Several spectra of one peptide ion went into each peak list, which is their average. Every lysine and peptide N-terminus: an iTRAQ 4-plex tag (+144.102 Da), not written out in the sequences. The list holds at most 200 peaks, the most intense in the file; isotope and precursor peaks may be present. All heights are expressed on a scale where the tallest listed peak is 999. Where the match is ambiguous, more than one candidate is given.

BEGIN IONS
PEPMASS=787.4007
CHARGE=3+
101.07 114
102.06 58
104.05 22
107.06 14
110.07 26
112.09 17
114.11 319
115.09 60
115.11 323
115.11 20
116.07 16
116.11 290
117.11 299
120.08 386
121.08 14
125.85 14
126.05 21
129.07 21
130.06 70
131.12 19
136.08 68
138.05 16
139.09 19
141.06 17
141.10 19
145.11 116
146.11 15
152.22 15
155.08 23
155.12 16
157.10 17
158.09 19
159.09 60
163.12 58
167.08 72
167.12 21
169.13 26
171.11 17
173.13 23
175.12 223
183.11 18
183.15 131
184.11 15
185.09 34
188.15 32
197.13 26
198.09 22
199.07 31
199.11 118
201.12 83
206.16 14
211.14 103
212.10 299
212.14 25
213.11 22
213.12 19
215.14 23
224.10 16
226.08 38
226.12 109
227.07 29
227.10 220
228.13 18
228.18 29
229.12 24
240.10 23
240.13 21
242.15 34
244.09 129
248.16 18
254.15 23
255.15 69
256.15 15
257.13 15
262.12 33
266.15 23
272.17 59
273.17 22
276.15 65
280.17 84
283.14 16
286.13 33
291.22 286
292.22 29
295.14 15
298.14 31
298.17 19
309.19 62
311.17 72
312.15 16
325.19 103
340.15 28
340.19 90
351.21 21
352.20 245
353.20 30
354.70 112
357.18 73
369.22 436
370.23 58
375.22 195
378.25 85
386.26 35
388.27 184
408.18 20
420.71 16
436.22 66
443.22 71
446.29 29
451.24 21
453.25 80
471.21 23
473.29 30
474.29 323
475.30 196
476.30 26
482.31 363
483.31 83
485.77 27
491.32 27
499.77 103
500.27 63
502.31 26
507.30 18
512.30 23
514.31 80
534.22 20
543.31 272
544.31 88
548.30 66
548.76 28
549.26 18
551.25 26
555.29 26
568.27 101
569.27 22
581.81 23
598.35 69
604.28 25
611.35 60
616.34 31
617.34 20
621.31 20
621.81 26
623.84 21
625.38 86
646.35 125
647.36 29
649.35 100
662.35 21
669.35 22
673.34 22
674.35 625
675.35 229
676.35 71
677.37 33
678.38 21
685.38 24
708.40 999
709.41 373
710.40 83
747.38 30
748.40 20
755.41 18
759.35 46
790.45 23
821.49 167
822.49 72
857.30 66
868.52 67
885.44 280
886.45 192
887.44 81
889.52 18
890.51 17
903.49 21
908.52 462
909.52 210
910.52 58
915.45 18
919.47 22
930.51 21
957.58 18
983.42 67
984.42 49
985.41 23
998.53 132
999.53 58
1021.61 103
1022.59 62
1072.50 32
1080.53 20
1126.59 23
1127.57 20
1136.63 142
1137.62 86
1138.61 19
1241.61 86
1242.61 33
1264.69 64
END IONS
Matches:
- MVVS(+79.97)MPNLQDISLPELPPR: 99%
PTMs: phosphorylation on S4
Molecular formula: C98[13C]3H171N25[15N]O32PS2
Calculated mass: 2359.1803 Da
Share of listed intensity explained: 70%
Source protein: DENN domain-containing protein 3 (Dennd3, A2RT67)
Position in protein: 551-569
Taxon: Mus musculus
Residues the ladder does not order: S4-N7
Annotated peaks:
- y1+, 175.12
- y2+, 272.17
- y3+, 369.22
- y4+, 482.31
- y5+, 611.35
- y6+, 708.40
- y6++, 354.70
- y7+, 821.49
- y8+, 908.52
- y9+, 1021.61
- y10+, 1136.63
- y11+, 1264.69
- b1+, 276.15
- b2+, 375.22
- b3+, 474.29
- b7+, 983.42
- y1-NH3+, 158.09
- y2-NH3+, 255.15
- y3-H2O+, 351.21
- y3-NH3+, 352.20
- y8-H2O+, 890.51
- y11-H2O++, 623.84
- b4-H3PO4+, 543.31
- b5-H3PO4+, 674.35
- b7-H3PO4+, 885.44
- b8-H3PO4+, 998.53
- b9-H3PO4+, 1126.59
- b10-H3PO4+, 1241.61
- a1+, 248.16
- a3+, 446.29
- internal IS-CO, 173.13
- internal IS-H2O, 183.11
- internal LP-CO, 183.15
- internal PN-CO, 184.11
- internal PE-CO, 199.11
- internal IS, 201.12
- internal LP, 211.14
- internal PN, 212.10
- internal PE, 227.10
- internal NL, 228.13
- internal DI, 229.12
- internal LQ, 242.15
- internal QD, 244.09
- internal SLP-H2O, 280.17
- internal SLP, 298.17
- internal PNL, 325.19
- internal LPE, 340.19
- internal LQD, 357.18
- internal PNLQ, 453.25
- internal NLQD, 471.21
- internal PNLQD, 568.27
- imm. Q, 101.07
- imm. E, 102.06
- imm. M, 104.05
- imm. R-NH3, 112.09
- intact tag, 145.11
- reporter ion, 114.11
- reporter ion, 115.11
- reporter ion, 115.11
- reporter ion, 116.11
- reporter ion, 117.11
- intact tag isotope, 146.11
- internal PN isotope, 213.11
- y2-NH3+ isotope, 256.15
- y3-NH3+ isotope, 353.20
- y3+ isotope, 370.23
- y4+ isotope, 483.31
- b4-H3PO4+ isotope, 544.31
- internal PNLQD isotope, 569.27
- b5-H3PO4+ isotope, 675.35
- b5-H3PO4+ 2nd isotope, 676.35
- y6+ isotope, 709.41
- y6+ 2nd isotope, 710.40
- y7+ isotope, 822.49
- b7-H3PO4+ isotope, 886.45
- b7-H3PO4+ 2nd isotope, 887.44
- y8+ isotope, 909.52
- y8+ 2nd isotope, 910.52
- b7+ isotope, 984.42
- b7+ 2nd isotope, 985.41
- b8-H3PO4+ isotope, 999.53
- b9-H3PO4+ isotope, 1127.57
- y10+ isotope, 1137.62
- y10+ 2nd isotope, 1138.61
- b10-H3PO4+ isotope, 1242.61

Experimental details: In terms of species, the sample is from Mus musculus. These are HCD spectra.